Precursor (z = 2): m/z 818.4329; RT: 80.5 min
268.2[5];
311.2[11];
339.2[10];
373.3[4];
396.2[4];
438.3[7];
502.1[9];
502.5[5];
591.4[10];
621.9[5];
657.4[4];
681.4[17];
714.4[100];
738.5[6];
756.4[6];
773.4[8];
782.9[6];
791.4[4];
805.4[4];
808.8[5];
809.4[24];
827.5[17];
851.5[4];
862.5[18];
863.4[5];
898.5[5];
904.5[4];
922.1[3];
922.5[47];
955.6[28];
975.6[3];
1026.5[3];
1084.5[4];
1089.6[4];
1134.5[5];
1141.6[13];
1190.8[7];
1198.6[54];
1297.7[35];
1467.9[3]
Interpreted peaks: 373.3 is y3, 502.5 is y4, 714.4 is y6, 827.5 is y7, 898.5 is y8, 955.6 is y9, 1141.6 is y11, 1198.6 is y12, 1297.7 is y13, 1467.9 is y15, 782.9 is y16^2, 339.2 is b4, 438.3 is b5, 681.4 is b8, 738.5 is b9, 809.4 is b10, 922.5 is b11, 1134.5 is b13, 791.4 is b10-H2O, 904.5 is b11-H2O, 311.2 is a4
Peptide candidates:
1) APGIVGGEGAIPDEVVR, probability 99%
Modified residues: none
Formula: C71H118N20O24
Calculated monoisotopic mass: 1634.8628 Da
Cleavages seen: 11 of 16
Protein match: Protein kinase domain-containing protein (AB1Y20_011543, A0AB34IJG1)
Position in protein: 2-18
Observed mass: 1634.851 Da
Residues whose order the peaks leave open: G3-I4, G7-E8, P12-D13, V15-R17

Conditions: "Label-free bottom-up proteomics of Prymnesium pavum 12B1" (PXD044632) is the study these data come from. The material is from Prymnesium parvum. Peptides were generated by digestion with trypsin. Note that the data were acquired on Orbitrap Fusion with CID fragmentation. Fragments were measured at unit resolution, so match them within 0.5 m/z.